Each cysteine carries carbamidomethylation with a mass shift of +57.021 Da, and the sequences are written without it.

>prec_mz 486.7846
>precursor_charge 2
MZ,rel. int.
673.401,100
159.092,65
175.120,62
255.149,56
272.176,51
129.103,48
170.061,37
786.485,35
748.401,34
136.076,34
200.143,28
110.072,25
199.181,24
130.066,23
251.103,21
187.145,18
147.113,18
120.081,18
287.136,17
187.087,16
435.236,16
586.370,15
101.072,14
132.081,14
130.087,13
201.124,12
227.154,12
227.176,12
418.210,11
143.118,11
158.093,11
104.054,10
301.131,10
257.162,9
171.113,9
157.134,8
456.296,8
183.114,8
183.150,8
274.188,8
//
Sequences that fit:
1) WLSAQIVR, confident, 99%
PTMs: none | Error: -0.6 ppm | Matched intensity: 41% | Protein match: Small ribosomal subunit protein mS27 (mrp13, Q7RYW7) | Position in protein: 153-160 | Specificity: one end was not made by the enzyme
Fragment assignments: [(101.072, "immonium Q"), (158.093, "y1-NH3"), (159.092, "immonium W"), (175.120, "y1"), (257.162, "y2-NH3"), (272.176, "a2"), (274.188, "y2"), (287.136, "internal SAQ"), (586.370, "y5"), (673.401, "y6"), (786.485, "y7")]

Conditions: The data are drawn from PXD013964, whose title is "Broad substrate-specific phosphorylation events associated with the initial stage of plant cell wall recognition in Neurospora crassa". The sample is from Neurospora crassa. Recorded for this sample: strain: FGSC 2489; genotype: wild type; medium: Vogel's salts, pre-grown on 2% sucrose; treatment: D-xylose; dose: 2 mM; time: 2 minute. The protein sample was treated with trypsin for digestion. Instrument for these spectra: Q Exactive.